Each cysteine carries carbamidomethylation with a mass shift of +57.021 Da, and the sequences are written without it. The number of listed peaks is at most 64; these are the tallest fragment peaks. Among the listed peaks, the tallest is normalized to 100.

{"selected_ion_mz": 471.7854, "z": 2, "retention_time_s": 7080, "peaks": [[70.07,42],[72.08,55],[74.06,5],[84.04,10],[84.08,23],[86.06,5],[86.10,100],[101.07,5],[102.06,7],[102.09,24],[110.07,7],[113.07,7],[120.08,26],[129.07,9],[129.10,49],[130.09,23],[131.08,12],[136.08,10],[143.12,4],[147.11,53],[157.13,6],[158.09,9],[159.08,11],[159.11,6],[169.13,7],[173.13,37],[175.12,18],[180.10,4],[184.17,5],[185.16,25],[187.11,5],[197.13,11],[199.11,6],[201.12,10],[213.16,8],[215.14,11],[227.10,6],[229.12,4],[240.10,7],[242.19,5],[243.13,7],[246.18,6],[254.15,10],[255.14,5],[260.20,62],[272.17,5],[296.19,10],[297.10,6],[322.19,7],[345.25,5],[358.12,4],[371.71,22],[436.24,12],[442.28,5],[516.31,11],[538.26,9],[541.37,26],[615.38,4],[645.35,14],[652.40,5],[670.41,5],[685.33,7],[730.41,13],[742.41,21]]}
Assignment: VLDVQQIK
Conf.: 0.99
Modifications: none
Chemical formula: C42H75N11O13
Calculated mass: 941.5546 Da
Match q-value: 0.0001
Organism: Danio rerio
Residues whose order the peaks leave open: V1-L2
What each peak is: 147.11 [y1] | 260.20 [y2] | 516.31 [y4] | 615.38 [y5] | 730.41 [y6] | 213.16 [b2] | 129.10 [y1-H2O] | 130.09 [y1-NH3] | 242.19 [y2-H2O] | 185.16 [a2] | 72.08 [V immonium] | 84.04 [Q-NH3 immonium] | 84.08 [K-NH3 immonium] | 86.10 [L/I immonium] | 101.07 [Q immonium]

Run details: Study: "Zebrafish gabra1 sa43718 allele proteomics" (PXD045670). This one is from Danio rerio. Conditions of this sample: material: whole brain homogenate. The proteins were cleaved with trypsin. Instrument for these spectra: Q Exactive.